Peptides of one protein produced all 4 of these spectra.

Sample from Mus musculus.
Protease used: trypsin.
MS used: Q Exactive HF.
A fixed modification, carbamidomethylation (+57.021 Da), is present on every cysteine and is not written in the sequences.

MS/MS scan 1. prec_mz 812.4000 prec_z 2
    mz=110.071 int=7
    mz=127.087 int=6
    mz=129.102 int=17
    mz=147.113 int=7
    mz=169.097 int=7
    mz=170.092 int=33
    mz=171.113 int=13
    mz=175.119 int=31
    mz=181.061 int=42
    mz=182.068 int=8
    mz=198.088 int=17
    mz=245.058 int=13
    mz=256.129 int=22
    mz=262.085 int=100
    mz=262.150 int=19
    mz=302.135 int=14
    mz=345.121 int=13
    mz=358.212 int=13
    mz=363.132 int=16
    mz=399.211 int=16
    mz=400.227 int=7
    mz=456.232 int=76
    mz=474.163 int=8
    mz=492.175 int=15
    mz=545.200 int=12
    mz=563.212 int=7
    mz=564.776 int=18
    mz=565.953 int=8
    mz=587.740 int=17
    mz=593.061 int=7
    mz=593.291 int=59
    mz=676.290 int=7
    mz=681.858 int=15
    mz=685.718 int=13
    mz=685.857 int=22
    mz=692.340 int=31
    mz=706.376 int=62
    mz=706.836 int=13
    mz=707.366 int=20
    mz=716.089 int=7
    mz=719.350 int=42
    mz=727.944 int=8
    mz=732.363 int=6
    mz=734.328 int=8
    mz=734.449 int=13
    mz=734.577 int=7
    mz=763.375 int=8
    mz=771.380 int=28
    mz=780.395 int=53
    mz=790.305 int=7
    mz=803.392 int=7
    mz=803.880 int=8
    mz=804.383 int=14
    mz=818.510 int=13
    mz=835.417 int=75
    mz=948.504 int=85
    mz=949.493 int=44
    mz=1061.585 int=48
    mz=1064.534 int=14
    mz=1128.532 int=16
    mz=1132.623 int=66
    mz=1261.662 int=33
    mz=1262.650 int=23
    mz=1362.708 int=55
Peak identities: [(110.071, "imm(H)"), (175.119, "y1"), (198.088, "b2-CH4SO"), (245.058, "b2-NH3"), (262.085, "b2"), (262.150, "y2"), (302.135, "int TEA"), (345.121, "b3-H2O"), (363.132, "b3"), (399.211, "y3"), (456.232, "y4"), (474.163, "b4-H2O"), (492.175, "b4"), (545.200, "b5-H2O"), (563.212, "b5"), (593.291, "y5"), (676.290, "b6"), (681.858, "y12++"), (706.376, "y6"), (780.395, "precursor-CH4SO++"), (803.392, "precursor-H2O++"), (803.880, "precursor-NH3++"), (804.383, "precursor-NH3++ M+1"), (835.417, "y7"), (948.504, "y8"), (1061.585, "y9"), (1132.623, "y10"), (1261.662, "y11"), (1362.708, "y12")]
Peptide call: NM[+15.9949]TEALLELHGHSR (99%)

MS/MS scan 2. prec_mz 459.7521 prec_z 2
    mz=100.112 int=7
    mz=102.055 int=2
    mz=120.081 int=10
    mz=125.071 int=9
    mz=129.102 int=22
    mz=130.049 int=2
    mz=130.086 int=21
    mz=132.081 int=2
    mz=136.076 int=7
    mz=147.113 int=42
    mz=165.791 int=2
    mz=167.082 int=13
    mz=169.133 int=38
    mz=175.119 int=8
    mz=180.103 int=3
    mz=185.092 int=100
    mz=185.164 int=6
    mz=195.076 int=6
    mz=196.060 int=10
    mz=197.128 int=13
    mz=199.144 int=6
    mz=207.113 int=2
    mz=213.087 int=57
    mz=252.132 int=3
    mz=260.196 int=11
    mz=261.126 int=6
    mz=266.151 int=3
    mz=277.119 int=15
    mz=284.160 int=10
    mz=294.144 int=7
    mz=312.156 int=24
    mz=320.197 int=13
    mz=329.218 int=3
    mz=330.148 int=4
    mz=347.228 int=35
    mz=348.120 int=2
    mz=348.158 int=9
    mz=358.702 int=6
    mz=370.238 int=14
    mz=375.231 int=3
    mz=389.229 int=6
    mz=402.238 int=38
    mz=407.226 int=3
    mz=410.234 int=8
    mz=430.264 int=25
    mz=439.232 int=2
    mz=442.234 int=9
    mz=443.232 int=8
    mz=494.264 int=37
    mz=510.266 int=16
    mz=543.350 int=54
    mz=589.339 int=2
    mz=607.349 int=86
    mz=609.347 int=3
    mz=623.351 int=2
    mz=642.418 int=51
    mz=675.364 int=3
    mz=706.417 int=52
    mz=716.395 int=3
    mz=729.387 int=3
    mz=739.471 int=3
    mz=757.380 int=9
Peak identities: [(129.102, "y1-H2O"), (130.086, "y1-NH3"), (147.113, "y1"), (169.133, "int PV-CO"), (185.092, "a2"), (195.076, "b2-H2O"), (197.128, "int PV"), (213.087, "b2"), (260.196, "y2"), (261.126, "int LM[+15.9949]"), (284.160, "a3"), (294.144, "b3-H2O"), (312.156, "b3"), (329.218, "y3-H2O"), (330.148, "int LM[+15.9949]S-H2O"), (347.228, "y3"), (348.158, "int LM[+15.9949]S"), (370.238, "y7-CH4SO++"), (402.238, "y7++"), (407.226, "b4-H2O"), (430.264, "y4-CH4SO"), (494.264, "y4"), (543.350, "y5-CH4SO"), (589.339, "y5-H2O"), (607.349, "y5"), (642.418, "y6-CH4SO"), (706.417, "y6"), (739.471, "y7-CH4SO")]
Peptide call: DPVLM[+15.9949]SLK (99%)
Another precursor seems to contribute: TRLEQEIATYR (3+), giving y1 175.119, y3 439.232, y4 510.266, y5 623.351, b6 757.380

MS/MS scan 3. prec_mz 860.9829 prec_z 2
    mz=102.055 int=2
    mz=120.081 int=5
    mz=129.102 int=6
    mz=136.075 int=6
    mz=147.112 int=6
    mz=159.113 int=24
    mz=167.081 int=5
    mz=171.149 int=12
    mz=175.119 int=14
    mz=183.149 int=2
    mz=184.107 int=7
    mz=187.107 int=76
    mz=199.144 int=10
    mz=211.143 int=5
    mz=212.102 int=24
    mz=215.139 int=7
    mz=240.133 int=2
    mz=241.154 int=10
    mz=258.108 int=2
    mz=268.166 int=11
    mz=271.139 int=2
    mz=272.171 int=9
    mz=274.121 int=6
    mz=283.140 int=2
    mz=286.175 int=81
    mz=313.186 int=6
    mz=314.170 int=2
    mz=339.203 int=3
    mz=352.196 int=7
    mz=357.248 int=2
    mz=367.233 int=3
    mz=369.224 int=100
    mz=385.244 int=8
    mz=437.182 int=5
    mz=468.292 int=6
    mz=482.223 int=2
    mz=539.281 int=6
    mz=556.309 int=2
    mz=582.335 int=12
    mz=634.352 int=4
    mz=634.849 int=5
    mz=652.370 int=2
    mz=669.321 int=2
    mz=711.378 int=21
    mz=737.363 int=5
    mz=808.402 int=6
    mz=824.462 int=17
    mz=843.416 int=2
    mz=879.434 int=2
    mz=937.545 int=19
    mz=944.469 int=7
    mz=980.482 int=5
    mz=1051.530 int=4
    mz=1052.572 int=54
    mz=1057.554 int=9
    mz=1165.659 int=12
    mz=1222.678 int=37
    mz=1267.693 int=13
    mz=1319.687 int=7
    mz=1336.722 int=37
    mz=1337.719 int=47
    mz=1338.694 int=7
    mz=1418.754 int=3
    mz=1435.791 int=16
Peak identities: [(102.055, "imm(E)"), (159.113, "a2"), (171.149, "int VV-CO"), (175.119, "y1"), (187.107, "b2"), (199.144, "int VV"), (268.166, "b3-H2O"), (271.139, "int VNG"), (272.171, "y2"), (286.175, "b3"), (313.186, "int VVN"), (352.196, "y3-NH3"), (357.248, "a4"), (367.233, "b4-H2O"), (369.224, "y3"), (385.244, "b4"), (468.292, "y4"), (539.281, "b6-NH3"), (556.309, "b6"), (582.335, "y5"), (652.370, "b7-NH3"), (711.378, "y6"), (824.462, "y7"), (937.545, "y8"), (1052.572, "y9"), (1165.659, "y10"), (1222.678, "y11"), (1319.687, "y12-NH3"), (1336.722, "y12"), (1337.719, "y12 M+1"), (1418.754, "y13-NH3"), (1435.791, "y13")]
Peptide call: SVVVNGIDLLENVPPR (99%)

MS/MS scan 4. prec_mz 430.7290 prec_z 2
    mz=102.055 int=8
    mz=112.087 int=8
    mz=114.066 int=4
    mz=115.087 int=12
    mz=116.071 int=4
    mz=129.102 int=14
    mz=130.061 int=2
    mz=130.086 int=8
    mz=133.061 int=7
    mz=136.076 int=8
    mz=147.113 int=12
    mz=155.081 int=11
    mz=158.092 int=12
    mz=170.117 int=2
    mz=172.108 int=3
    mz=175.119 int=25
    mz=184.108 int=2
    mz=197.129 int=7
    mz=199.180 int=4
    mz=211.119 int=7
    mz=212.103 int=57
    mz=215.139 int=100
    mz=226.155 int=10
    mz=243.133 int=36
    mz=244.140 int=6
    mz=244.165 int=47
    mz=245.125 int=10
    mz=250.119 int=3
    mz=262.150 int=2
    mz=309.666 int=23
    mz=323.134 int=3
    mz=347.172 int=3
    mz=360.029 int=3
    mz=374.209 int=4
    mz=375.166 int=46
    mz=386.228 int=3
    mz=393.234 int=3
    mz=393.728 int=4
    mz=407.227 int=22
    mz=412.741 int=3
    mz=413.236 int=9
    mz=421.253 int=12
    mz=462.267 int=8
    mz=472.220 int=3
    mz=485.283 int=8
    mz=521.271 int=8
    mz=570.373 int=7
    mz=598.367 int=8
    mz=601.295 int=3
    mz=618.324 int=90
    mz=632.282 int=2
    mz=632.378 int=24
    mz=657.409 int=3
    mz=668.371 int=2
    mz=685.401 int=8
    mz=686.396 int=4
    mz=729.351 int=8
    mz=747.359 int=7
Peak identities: [(102.055, "imm(E)"), (129.102, "y1-H2O"), (130.086, "y1-NH3"), (136.076, "imm(Y)"), (147.113, "y1"), (184.108, "int PN-CO"), (212.103, "int PN"), (215.139, "a2"), (226.155, "y2-H2O"), (243.133, "b2"), (244.165, "y2"), (309.666, "y5++"), (375.166, "int PNY"), (407.227, "y3"), (472.220, "int PNYP"), (521.271, "y4"), (601.295, "y5-NH3"), (618.324, "y5"), (729.351, "y6-H2O"), (747.359, "y6")]
Peptide call: IEPNYPK (99%)

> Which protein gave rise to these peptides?
Coronin-2B (Coro2b, Q8BH44).

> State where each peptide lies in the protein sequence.
IEPNYPK (76-82), NMTEALLELHGHSR (125-138), DPVLMSLK (391-398), SVVVNGIDLLENVPPR (418-433).

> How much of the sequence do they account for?
Residue count: 45 covered of 480 total (9%).